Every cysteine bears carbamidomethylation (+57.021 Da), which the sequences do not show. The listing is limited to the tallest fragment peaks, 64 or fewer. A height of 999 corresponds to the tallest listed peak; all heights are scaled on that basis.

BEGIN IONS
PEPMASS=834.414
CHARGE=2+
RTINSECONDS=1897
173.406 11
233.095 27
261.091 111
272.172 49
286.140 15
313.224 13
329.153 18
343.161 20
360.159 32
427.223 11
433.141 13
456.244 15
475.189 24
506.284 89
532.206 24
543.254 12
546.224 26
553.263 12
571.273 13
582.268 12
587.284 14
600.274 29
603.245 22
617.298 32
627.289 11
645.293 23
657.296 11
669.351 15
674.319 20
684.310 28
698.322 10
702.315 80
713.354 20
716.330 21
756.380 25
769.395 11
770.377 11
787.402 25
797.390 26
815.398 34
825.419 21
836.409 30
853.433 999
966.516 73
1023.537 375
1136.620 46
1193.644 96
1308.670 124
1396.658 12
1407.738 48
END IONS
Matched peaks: y2 (272.172) | y4 (506.284) | y5 (669.351) | y6 (756.380) | y7 (853.433) | y7²⁺ (427.223) | y8 (966.516) | y9 (1023.537) | y10 (1136.620) | y11 (1193.644) | y12 (1308.670) | y13 (1407.738) | b2 (261.091) | b3 (360.159) | b4 (475.189) | b5 (532.206) | b6 (645.293) | b7 (702.315) | b8 (815.398) | b13 (1396.658) | y7-NH3 (836.409) | b8-H2O (797.390) | a2 (233.095) | a6 (617.298) | a7 (674.319) | a8 (787.402) | int DGL (286.140) | int DGLG (343.161) | int PSYPH (582.268)
Interpretation: MEVDGLGIPSYPHPR, probability 0.99
Modified residues: none
Calculated mass: 1666.8137 Da
Share of listed intensity explained: 88%
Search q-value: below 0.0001
Precursor neutral mass: 1666.813 Da
Order not fixed by the main ion series: M1-E2, P12-H13, P14-R15

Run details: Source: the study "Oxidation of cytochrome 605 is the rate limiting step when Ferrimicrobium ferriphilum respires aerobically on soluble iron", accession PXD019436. Species: Ferrimicrobium acidiphilum DSM 19497. Sample details: strain: DSM 19497; material: cells. The proteins underwent trypsin digestion. The spectra come from Orbitrap Fusion, and fragmentation was by HCD.